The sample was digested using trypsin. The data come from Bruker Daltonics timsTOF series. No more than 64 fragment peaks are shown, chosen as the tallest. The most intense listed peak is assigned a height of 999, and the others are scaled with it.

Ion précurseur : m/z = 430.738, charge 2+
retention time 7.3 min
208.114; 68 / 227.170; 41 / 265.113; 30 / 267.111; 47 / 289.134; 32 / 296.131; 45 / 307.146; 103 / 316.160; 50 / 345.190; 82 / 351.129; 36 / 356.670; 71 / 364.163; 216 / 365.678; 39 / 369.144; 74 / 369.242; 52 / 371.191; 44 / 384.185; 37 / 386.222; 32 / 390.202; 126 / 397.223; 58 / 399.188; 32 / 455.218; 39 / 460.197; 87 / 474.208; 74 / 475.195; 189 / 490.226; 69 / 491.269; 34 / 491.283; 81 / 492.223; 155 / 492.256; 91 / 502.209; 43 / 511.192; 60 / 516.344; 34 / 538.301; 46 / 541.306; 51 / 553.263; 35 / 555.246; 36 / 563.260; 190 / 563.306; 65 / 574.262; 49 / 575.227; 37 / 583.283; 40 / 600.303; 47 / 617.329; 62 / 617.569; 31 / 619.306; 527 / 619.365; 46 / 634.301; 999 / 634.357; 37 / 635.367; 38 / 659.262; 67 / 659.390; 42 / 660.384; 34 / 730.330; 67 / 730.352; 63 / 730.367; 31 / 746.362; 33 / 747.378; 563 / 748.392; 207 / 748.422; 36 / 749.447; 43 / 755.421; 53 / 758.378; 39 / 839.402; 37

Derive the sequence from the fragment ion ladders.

Charge 2+ and m/z 430.738 put the neutral mass of the precursor at 859.461 Da.

Reading the y ions from the C-terminus, with water plus a proton (19.018) as the start:
y2 307.146: +288.128 = a gap that fits C(+57.02) + K (order open)
y3 364.163: +57.017 = G
y4 492.223: +128.060 = Q
y5 563.260: +71.037 = A
y6 634.301: +71.041 = A
y7 747.378: +113.077 = L/I
From: last y ion; to: whole peptide (MH+); difference: 113.09 = L/I

Together the steps give LLAAQG{288.128}, with each open stretch written as its mass. Each L may be isoleucine.

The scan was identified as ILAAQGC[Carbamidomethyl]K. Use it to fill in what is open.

C[Carbamidomethyl]K accounts for the 288.128 gap (calc. 288.126).
Whole peptide: calculated 859.459 Da, measured 859.461.

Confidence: very high, 99%
Fragment matches: 289.13 -> y2-H2O, 307.15 -> y2, 364.16 -> y3, 365.68 -> y7-NH3++, 369.24 -> b4, 474.21 -> y4-H2O, 475.20 -> y4-NH3, 492.22 -> y4, 563.26 -> y5, 634.30 -> y6, 730.35 -> y7-NH3, 747.38 -> y7